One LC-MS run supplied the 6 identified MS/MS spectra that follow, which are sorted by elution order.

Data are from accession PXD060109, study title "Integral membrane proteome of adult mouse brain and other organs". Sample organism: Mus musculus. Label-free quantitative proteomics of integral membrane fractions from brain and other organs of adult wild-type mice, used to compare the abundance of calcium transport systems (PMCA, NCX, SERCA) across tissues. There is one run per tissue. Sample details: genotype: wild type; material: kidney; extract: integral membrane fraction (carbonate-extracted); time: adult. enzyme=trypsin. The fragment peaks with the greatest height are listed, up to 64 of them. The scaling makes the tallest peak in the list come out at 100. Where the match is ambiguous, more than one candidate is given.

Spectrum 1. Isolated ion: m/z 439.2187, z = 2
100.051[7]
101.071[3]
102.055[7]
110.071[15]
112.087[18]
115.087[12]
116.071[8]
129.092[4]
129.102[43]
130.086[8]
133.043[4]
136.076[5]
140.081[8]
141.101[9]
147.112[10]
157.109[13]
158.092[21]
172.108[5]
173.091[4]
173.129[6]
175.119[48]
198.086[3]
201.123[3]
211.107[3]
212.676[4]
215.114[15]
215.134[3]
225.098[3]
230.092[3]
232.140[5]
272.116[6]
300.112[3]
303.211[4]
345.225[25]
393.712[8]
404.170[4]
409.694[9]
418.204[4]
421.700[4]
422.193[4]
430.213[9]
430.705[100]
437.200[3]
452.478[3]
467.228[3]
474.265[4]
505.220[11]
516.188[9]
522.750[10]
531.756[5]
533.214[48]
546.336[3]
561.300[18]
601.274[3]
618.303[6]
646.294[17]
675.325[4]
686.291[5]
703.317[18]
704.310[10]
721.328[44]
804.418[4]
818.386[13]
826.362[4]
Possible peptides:
1) RC(cam)SEIGR | 99%
Organism: Mus musculus
Marked peaks:
100.051[7] [?]
101.071[3] [?]
102.055[7] [imm E]
110.071[15] [?]
112.087[18] [imm R-NH3]
115.087[12] [?]
116.071[8] [?]
129.092[4] [?]
129.102[43] [?]
130.086[8] [?]
133.043[4] [imm C(cam)]
136.076[5] [?]
140.081[8] [?]
141.101[9] [?]
147.112[10] [?]
157.109[13] [y1-H2O]
158.092[21] [y1-NH3]
172.108[5] [?]
173.091[4] [?]
173.129[6] [?]
175.119[48] [y1]
198.086[3] [?]
201.123[3] [?]
211.107[3] [?]
212.676[4] [?]
215.114[15] [y2-NH3]
215.134[3] [?]
225.098[3] [?]
230.092[3] [?]
232.140[5] [y2]
272.116[6] [?]
300.112[3] [b2-NH3]
303.211[4] [?]
345.225[25] [y3]
393.712[8] [?]
404.170[4] [b3]
409.694[9] [?]
418.204[4] [?]
421.700[4] [?]
422.193[4] [?]
430.213[9] [p-H2O(2+)]
430.705[100] [p-NH3(2+)]
437.200[3] [?]
452.478[3] [?]
467.228[3] [?]
474.265[4] [y4]
505.220[11] [a4]
516.188[9] [b4-NH3]
522.750[10] [?]
531.756[5] [?]
533.214[48] [b4]
546.336[3] [?]
561.300[18] [y5]
601.274[3] [?]
618.303[6] [a5]
646.294[17] [b5]
675.325[4] [a6]
686.291[5] [b6-NH3]
703.317[18] [b6]
704.310[10] [y6-NH3]
721.328[44] [y6]
804.418[4] [?]
818.386[13] [?]
826.362[4] [?]

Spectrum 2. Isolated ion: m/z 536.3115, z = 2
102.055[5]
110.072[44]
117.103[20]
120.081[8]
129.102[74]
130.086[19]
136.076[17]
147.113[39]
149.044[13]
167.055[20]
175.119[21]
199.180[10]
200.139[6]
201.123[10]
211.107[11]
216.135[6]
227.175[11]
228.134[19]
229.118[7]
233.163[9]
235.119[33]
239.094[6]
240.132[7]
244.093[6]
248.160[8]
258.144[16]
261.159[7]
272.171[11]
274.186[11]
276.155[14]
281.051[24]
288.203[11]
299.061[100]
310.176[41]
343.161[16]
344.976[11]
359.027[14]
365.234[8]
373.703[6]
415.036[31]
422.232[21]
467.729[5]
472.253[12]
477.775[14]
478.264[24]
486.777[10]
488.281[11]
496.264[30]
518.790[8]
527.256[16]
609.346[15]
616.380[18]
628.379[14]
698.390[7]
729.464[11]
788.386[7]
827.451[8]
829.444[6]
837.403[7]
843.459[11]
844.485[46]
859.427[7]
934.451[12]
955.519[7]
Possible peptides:
1) VQDIKNNLK | 99%
Organism: Mus musculus
Marked peaks:
102.055[5] [?]
110.072[44] [?]
117.103[20] [?]
120.081[8] [?]
129.102[74] [y1-H2O]
130.086[19] [y1-NH3]
136.076[17] [?]
147.113[39] [y1]
149.044[13] [?]
167.055[20] [?]
175.119[21] [?]
199.180[10] [?]
200.139[6] [a2]
201.123[10] [?]
211.107[11] [b2-NH3]
216.135[6] [?]
227.175[11] [?]
228.134[19] [b2]
229.118[7] [?]
233.163[9] [?]
235.119[33] [?]
239.094[6] [?]
240.132[7] [?]
244.093[6] [?]
248.160[8] [?]
258.144[16] [?]
261.159[7] [?]
272.171[11] [?]
274.186[11] [?]
276.155[14] [?]
281.051[24] [?]
288.203[11] [?]
299.061[100] [?]
310.176[41] [?]
343.161[16] [b3]
344.976[11] [?]
359.027[14] [?]
365.234[8] [y6(2+)]
373.703[6] [?]
415.036[31] [?]
422.232[21] [?]
467.729[5] [?]
472.253[12] [?]
477.775[14] [y8-H2O(2+)]
478.264[24] [y8-NH3(2+)]
486.777[10] [y8(2+)]
488.281[11] [y4]
496.264[30] [?]
518.790[8] [?]
527.256[16] [?]
609.346[15] [?]
616.380[18] [y5]
628.379[14] [?]
698.390[7] [b6]
729.464[11] [y6]
788.386[7] [?]
827.451[8] [?]
829.444[6] [?]
837.403[7] [?]
843.459[11] [?]
844.485[46] [y7]
859.427[7] [?]
934.451[12] [?]
955.519[7] [y8-NH3]

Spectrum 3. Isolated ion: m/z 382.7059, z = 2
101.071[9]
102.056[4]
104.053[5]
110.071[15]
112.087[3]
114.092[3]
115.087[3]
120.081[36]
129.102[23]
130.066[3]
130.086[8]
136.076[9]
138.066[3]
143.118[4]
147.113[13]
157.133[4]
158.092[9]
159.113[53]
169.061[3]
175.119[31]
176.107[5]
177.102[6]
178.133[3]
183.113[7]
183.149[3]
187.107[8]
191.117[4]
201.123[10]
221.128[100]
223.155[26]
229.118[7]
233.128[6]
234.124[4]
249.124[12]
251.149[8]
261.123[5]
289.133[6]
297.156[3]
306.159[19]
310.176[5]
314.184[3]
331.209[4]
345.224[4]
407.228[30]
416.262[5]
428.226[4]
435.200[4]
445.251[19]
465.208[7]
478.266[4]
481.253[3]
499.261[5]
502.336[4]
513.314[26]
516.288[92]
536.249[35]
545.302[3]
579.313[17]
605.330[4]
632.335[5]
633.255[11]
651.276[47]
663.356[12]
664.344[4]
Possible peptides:
1) TFANGVR | 99%
Organism: Mus musculus
Marked peaks:
101.071[9] [?]
102.056[4] [?]
104.053[5] [?]
110.071[15] [?]
112.087[3] [imm R-NH3]
114.092[3] [?]
115.087[3] [?]
120.081[36] [imm F]
129.102[23] [?]
130.066[3] [?]
130.086[8] [?]
136.076[9] [?]
138.066[3] [?]
143.118[4] [?]
147.113[13] [?]
157.133[4] [?]
158.092[9] [y1-NH3]
159.113[53] [?]
169.061[3] [?]
175.119[31] [y1]
176.107[5] [?]
177.102[6] [?]
178.133[3] [?]
183.113[7] [?]
183.149[3] [?]
187.107[8] [?]
191.117[4] [?]
201.123[10] [?]
221.128[100] [a2]
223.155[26] [?]
229.118[7] [?]
233.128[6] [?]
234.124[4] [?]
249.124[12] [b2]
251.149[8] [?]
261.123[5] [?]
289.133[6] [?]
297.156[3] [?]
306.159[19] [?]
310.176[5] [?]
314.184[3] [y3-NH3]
331.209[4] [y3]
345.224[4] [?]
407.228[30] [?]
416.262[5] [?]
428.226[4] [y4-NH3]
435.200[4] [?]
445.251[19] [y4]
465.208[7] [?]
478.266[4] [?]
481.253[3] [?]
499.261[5] [y5-NH3]
502.336[4] [?]
513.314[26] [?]
516.288[92] [y5]
536.249[35] [?]
545.302[3] [?]
579.313[17] [?]
605.330[4] [?]
632.335[5] [?]
633.255[11] [?]
651.276[47] [?]
663.356[12] [y6]
664.344[4] [?]

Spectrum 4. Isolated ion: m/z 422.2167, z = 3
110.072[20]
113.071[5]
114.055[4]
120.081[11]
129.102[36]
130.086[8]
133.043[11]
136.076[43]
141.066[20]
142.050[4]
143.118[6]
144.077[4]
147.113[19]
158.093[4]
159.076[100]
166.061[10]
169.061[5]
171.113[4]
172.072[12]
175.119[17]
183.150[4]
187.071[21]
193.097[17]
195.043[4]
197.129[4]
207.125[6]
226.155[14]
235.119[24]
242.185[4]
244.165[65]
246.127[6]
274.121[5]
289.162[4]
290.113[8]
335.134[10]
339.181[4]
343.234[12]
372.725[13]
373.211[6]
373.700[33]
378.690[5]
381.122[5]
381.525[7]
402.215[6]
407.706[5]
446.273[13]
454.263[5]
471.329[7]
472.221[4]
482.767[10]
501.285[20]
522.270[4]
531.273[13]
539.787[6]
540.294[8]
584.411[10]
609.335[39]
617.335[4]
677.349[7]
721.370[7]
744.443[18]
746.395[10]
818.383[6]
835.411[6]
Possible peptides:
1) DANGYC(cam)IKVPK | 99%
Organism: Mus musculus
Marked peaks:
110.072[20] [?]
113.071[5] [?]
114.055[4] [?]
120.081[11] [?]
129.102[36] [y1-H2O]
130.086[8] [y1-NH3]
133.043[11] [imm C(cam)]
136.076[43] [imm Y]
141.066[20] [?]
142.050[4] [?]
143.118[6] [?]
144.077[4] [internal NG-CO]
147.113[19] [y1]
158.093[4] [?]
159.076[100] [a2]
166.061[10] [?]
169.061[5] [b2-H2O]
171.113[4] [?]
172.072[12] [internal NG]
175.119[17] [?]
183.150[4] [?]
187.071[21] [b2]
193.097[17] [?]
195.043[4] [?]
197.129[4] [internal VP]
207.125[6] [?]
226.155[14] [y2-H2O]
235.119[24] [?]
242.185[4] [internal IK]
244.165[65] [y2]
246.127[6] [internal C(cam)I-CO]
274.121[5] [internal C(cam)I]
289.162[4] [?]
290.113[8] [?]
335.134[10] [internal NGY]
339.181[4] [?]
343.234[12] [y3]
372.725[13] [y6(2+)]
373.211[6] [?]
373.700[33] [?]
378.690[5] [?]
381.122[5] [internal GYC(cam)]
381.525[7] [?]
402.215[6] [internal C(cam)IK]
407.706[5] [?]
446.273[13] [?]
454.263[5] [?]
471.329[7] [y4]
472.221[4] [?]
482.767[10] [y8(2+)]
501.285[20] [internal C(cam)IKV]
522.270[4] [?]
531.273[13] [y9-NH3(2+)]
539.787[6] [y9(2+)]
540.294[8] [?]
584.411[10] [y5]
609.335[39] [?]
617.335[4] [?]
677.349[7] [?]
721.370[7] [?]
744.443[18] [y6]
746.395[10] [?]
818.383[6] [?]
835.411[6] [?]

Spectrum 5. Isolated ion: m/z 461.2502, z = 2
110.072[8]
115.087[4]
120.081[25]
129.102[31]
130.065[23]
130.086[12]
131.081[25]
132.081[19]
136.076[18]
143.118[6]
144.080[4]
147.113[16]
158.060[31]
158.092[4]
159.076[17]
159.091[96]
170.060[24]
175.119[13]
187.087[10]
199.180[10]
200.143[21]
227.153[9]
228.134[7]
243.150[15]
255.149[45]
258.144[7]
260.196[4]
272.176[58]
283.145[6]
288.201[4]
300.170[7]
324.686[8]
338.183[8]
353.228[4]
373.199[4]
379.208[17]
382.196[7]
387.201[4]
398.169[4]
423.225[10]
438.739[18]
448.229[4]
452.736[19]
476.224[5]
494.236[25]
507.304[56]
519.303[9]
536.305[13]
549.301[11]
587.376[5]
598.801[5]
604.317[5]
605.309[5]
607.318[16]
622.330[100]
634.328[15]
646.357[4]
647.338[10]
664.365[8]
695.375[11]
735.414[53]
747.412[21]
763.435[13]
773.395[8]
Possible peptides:
1) WLDGFRK | 98%
Organism: Mus musculus
Marked peaks:
110.072[8] [?]
115.087[4] [?]
120.081[25] [imm F]
129.102[31] [y1-H2O]
130.065[23] [?]
130.086[12] [y1-NH3]
131.081[25] [?]
132.081[19] [?]
136.076[18] [?]
143.118[6] [?]
144.080[4] [?]
147.113[16] [y1]
158.060[31] [?]
158.092[4] [?]
159.076[17] [?]
159.091[96] [imm W]
170.060[24] [?]
175.119[13] [?]
187.087[10] [?]
199.180[10] [?]
200.143[21] [?]
227.153[9] [?]
228.134[7] [?]
243.150[15] [?]
255.149[45] [?]
258.144[7] [?]
260.196[4] [?]
272.176[58] [a2]
283.145[6] [?]
288.201[4] [?]
300.170[7] [b2]
324.686[8] [?]
338.183[8] [?]
353.228[4] [?]
373.199[4] [?]
379.208[17] [?]
382.196[7] [?]
387.201[4] [a3]
398.169[4] [?]
423.225[10] [?]
438.739[18] [?]
448.229[4] [?]
452.736[19] [p-NH3(2+)]
476.224[5] [internal DGFR]
494.236[25] [?]
507.304[56] [y4]
519.303[9] [?]
536.305[13] [?]
549.301[11] [?]
587.376[5] [?]
598.801[5] [?]
604.317[5] [y5-H2O]
605.309[5] [y5-NH3]
607.318[16] [?]
622.330[100] [y5]
634.328[15] [?]
646.357[4] [?]
647.338[10] [?]
664.365[8] [?]
695.375[11] [?]
735.414[53] [y6]
747.412[21] [?]
763.435[13] [?]
773.395[8] [?]

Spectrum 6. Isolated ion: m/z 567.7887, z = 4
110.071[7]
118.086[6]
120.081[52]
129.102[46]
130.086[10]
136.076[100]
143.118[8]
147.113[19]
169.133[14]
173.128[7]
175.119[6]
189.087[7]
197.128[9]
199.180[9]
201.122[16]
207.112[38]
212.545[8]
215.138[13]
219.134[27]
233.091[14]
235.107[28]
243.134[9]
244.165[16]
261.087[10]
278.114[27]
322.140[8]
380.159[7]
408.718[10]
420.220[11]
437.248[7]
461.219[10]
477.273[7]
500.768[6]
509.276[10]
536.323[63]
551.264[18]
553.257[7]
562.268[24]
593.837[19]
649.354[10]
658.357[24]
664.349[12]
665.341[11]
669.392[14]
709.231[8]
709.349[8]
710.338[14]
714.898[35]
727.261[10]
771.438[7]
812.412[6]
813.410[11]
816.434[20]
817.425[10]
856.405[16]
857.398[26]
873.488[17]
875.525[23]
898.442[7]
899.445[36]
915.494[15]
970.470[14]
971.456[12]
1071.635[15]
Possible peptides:
1) FSEM(ox)DTLLEDPVTKEEIKK | 90%
Organism: Mus musculus
Marked peaks:
110.071[7] [?]
118.086[6] [?]
120.081[52] [imm F]
129.102[46] [y1-H2O]
130.086[10] [y1-NH3]
136.076[100] [?]
143.118[8] [?]
147.113[19] [y1]
169.133[14] [?]
173.128[7] [?]
175.119[6] [?]
189.087[7] [?]
197.128[9] [?]
199.180[9] [?]
201.122[16] [?]
207.112[38] [a2]
212.545[8] [?]
215.138[13] [?]
219.134[27] [?]
233.091[14] [?]
235.107[28] [b2]
243.134[9] [?]
244.165[16] [?]
261.087[10] [?]
278.114[27] [?]
322.140[8] [?]
380.159[7] [?]
408.718[10] [?]
420.220[11] [?]
437.248[7] [?]
461.219[10] [?]
477.273[7] [?]
500.768[6] [?]
509.276[10] [?]
536.323[63] [y9(2+)]
551.264[18] [?]
553.257[7] [?]
562.268[24] [?]
593.837[19] [y10(2+)]
649.354[10] [y11-H2O(2+)]
658.357[24] [y11(2+)]
664.349[12] [?]
665.341[11] [?]
669.392[14] [?]
709.231[8] [?]
709.349[8] [?]
710.338[14] [?]
714.898[35] [y12(2+)]
727.261[10] [b6]
771.438[7] [y13(2+)]
812.412[6] [?]
813.410[11] [?]
816.434[20] [?]
817.425[10] [?]
856.405[16] [?]
857.398[26] [?]
873.488[17] [?]
875.525[23] [y7]
898.442[7] [?]
899.445[36] [?]
915.494[15] [?]
970.470[14] [?]
971.456[12] [?]
1071.635[15] [y9]